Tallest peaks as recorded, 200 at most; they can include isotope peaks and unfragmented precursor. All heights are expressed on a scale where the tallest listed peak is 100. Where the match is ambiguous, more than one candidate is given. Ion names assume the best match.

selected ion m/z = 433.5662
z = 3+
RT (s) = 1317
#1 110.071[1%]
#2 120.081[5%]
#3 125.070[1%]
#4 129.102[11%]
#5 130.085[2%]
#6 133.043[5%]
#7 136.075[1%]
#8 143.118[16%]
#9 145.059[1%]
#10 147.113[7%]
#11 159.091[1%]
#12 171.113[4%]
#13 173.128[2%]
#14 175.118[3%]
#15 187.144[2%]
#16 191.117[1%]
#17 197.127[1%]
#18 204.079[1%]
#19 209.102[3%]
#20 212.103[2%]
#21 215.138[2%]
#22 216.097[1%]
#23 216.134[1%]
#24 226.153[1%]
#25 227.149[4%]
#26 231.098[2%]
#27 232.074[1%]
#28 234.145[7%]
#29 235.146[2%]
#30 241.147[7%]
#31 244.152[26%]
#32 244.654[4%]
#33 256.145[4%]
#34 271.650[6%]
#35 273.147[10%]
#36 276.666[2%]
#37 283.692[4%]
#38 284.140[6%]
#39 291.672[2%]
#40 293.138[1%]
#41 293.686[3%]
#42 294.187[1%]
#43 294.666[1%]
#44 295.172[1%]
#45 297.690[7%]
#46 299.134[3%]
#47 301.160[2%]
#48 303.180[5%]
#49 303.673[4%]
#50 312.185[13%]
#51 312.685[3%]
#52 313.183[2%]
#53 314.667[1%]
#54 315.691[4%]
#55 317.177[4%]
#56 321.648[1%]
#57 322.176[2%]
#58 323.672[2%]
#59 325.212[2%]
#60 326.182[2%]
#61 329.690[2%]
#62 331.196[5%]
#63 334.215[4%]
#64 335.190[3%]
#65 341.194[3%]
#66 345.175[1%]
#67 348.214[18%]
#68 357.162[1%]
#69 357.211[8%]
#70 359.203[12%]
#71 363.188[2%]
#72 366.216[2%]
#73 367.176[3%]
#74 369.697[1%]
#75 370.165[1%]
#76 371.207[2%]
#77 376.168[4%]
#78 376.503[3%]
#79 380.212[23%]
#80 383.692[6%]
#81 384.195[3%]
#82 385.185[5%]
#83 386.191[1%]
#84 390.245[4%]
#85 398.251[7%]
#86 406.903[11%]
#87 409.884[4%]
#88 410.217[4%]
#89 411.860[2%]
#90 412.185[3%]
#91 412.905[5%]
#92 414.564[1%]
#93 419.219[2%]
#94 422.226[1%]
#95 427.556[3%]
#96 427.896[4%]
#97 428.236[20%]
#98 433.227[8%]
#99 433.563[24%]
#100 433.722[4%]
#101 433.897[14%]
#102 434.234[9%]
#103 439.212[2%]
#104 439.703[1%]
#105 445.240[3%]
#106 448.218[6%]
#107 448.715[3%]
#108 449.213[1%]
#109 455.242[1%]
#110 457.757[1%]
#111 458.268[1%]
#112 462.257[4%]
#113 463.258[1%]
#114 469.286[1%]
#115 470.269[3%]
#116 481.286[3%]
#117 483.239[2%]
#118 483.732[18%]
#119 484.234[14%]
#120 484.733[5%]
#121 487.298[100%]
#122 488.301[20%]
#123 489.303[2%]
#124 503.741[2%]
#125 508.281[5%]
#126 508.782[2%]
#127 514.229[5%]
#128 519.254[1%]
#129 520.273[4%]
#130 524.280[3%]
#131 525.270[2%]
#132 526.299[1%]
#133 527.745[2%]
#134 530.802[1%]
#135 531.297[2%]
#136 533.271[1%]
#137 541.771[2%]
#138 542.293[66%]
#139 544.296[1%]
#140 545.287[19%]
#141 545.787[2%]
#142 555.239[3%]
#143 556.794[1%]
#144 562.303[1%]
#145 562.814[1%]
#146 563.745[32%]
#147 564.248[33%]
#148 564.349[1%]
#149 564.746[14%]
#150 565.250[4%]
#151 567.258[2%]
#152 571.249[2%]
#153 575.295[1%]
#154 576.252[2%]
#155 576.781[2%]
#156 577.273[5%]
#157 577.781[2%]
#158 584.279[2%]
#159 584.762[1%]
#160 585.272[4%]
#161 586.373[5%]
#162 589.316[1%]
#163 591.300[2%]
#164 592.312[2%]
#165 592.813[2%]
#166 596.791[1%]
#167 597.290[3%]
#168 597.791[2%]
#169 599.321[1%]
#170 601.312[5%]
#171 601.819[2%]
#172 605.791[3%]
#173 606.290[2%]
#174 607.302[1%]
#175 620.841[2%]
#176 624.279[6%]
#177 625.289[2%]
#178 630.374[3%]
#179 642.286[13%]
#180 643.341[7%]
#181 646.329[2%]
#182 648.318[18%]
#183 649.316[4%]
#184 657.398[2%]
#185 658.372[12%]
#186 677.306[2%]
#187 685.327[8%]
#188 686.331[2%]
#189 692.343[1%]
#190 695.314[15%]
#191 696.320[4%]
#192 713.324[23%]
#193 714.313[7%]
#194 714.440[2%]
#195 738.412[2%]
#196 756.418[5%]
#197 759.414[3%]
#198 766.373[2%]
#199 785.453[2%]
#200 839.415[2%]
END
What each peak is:
- 487.298: y(4)
- 244.152: y(4)^2+
- 433.563: precursor^3+
- 713.324: b(7)
- 488.301: y(4) isotope
- 695.314: b(7)-H2O
- 433.897: precursor^3+ isotope
- 642.286: b(6)
- 129.102: y(1)-H2O
- 434.234: precursor^3+ 2nd isotope
- 685.327: a(7)
- 147.113: y(1)
- 284.140: b(2)
- 624.279: b(6)-H2O
- 508.281: y(10)^2+
- 586.373: y(5)
- 385.185: b(3)
- 601.312: y(11)^2+
- 514.229: b(4)
- 696.320: b(7)-H2O isotope
- 256.145: a(2)
- 427.896: precursor-NH3^3+
- 390.245: y(3)
- 244.654: y(4)^2+ isotope
- 585.272: b(5)
- 367.176: b(3)-H2O
- 341.194: internal PSR
- 470.269: y(4)-NH3
- 427.556: precursor-H2O^3+
- 293.686: y(5)^2+
- 686.331: a(7) isotope
- 508.782: y(10)^2+ isotope
- 657.398: y(6)
- 130.085: y(1)-NH3
- 592.813: y(11)-NH3^2+
- 567.258: b(5)-H2O
- 489.303: y(4) 2nd isotope
- 601.819: y(11)^2+ isotope
- 785.453: y(8)
- 592.312: y(11)-H2O^2+
- 294.187: y(5)^2+ isotope
- 159.091: imm W
- 386.191: b(3) isotope
- 469.286: y(4)-H2O
- 457.757: y(9)^2+
Peptide call: PWTEAGAVPSRK [confident, 99%]
Formula: C58H91N17O17
Calculated mass: 1297.6779 Da
Precursor mass error: -0.9 ppm
Bonds covered: 10 of 11

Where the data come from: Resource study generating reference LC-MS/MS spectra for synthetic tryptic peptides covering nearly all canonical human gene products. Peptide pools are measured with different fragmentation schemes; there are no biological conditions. The sample: run type: standard. Fragmentation: HCD. These are synthetic peptides, not a digest.